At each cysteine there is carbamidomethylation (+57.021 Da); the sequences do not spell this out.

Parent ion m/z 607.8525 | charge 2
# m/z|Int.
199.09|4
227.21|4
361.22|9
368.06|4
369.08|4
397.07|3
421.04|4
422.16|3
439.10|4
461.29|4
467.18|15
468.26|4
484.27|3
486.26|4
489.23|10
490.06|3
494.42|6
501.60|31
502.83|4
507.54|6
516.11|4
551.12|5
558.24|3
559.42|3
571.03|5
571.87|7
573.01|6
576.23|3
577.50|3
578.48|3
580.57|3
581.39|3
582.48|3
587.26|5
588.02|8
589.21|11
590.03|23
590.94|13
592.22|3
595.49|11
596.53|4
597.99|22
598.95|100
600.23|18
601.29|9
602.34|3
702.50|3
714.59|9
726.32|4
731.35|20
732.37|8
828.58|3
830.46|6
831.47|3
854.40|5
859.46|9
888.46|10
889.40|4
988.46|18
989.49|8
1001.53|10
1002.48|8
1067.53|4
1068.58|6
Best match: ILEQELQTLK (near certain)
Modifications: none
Calculated mass: 1213.6918 Da
Mass error: -1.1 ppm
Backbone bonds with an ion: 6 of 9
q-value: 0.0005
Order not fixed by the main ion series: E5-L6, T8-L9
Fragment assignments:
y3 361.22
y4 489.23
y6 731.35
y7 859.46
y8 988.46
b2 227.21
b4 484.27
b6 726.32
b7 854.40
b9 1068.58
b4-17 467.18
a2 199.09
precursor-18^2+ 598.95
b4-17 iso1 468.26
y4 iso1 490.06
y6 iso1 732.37
y8 iso1 989.49

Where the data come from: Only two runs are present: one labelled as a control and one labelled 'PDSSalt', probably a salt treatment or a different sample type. Digestion: trypsin. Ions fragmented via CID. Fragments were measured at unit resolution, so match them within 0.5 m/z.